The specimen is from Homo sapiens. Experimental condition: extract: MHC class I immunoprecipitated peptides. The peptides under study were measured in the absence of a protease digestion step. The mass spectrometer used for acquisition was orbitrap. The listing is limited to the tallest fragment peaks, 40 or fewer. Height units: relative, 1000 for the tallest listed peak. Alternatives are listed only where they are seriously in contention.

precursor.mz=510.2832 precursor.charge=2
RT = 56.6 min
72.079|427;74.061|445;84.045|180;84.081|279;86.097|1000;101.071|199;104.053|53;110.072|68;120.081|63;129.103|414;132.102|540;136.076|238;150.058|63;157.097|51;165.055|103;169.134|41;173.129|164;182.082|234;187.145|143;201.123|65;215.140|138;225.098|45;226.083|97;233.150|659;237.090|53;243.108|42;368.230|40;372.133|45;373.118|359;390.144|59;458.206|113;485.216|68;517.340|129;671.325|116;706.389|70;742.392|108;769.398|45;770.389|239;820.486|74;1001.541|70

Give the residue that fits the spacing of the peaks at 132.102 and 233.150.
Observed difference: 101.048. Matching residue: threonine (T). Residue mass: 101.048.

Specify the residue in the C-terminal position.
L/I = leucine or isoleucine.

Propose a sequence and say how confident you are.
QNM(ox)IKGVTL (firm)

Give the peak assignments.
[(132.102, "y1"), (233.150, "y2"), (517.340, "y5"), (243.108, "b2"), (390.144, "b3"), (215.140, "y2-H2O"), (225.098, "b2-H2O"), (226.083, "b2-NH3"), (372.133, "b3-H2O"), (373.118, "b3-NH3"), (485.216, "b4-H2O"), (671.325, "b6-NH3"), (769.398, "b7-H2O"), (770.389, "b7-NH3"), (101.071, "a1"), (129.103, "internal-GV-CO"), (157.097, "internal-GV"), (173.129, "internal-VT-CO"), (201.123, "internal-VT"), (72.079, "immonium V"), (74.061, "immonium T"), (84.045, "immonium Q-NH3"), (84.081, "immonium K-NH3"), (86.097, "immonium L/I"), (104.053, "immonium M")]